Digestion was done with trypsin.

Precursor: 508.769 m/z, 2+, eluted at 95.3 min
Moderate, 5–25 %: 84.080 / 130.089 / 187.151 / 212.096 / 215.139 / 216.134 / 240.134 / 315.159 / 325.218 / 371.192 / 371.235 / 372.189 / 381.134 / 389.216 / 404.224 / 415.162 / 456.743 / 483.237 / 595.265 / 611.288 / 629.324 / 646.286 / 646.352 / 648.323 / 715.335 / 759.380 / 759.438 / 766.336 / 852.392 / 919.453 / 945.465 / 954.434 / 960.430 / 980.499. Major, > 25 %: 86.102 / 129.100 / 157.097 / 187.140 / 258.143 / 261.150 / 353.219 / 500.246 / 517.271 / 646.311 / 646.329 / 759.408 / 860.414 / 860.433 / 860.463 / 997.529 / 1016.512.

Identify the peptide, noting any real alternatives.
GVTLEQQNK
Estimated confidence: 99%

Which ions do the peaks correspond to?
84.080: imm K-NH3, 129.100: a2, 157.097: b2, 240.134: b3-H2O, 258.143: b3, 353.219: b4-H2O, 371.192: y6-H2O^2, 371.235: b4, 372.189: y3-NH3, 389.216: y3, 500.246: y4-NH3, 517.271: y4, 646.311: y5, 759.408: y6, 860.433: y7

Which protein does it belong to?
Glycosyltransferase family 8 protein (HG562_07010, A0AAE7P8X3, Helicobacter pylori), residues 69 to 77 (other genes whose proteins hold it: 32).

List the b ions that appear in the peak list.
b2, b3 and b4.

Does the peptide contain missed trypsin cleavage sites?
No.

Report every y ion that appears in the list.
y3, y4, y5, y6 and y7.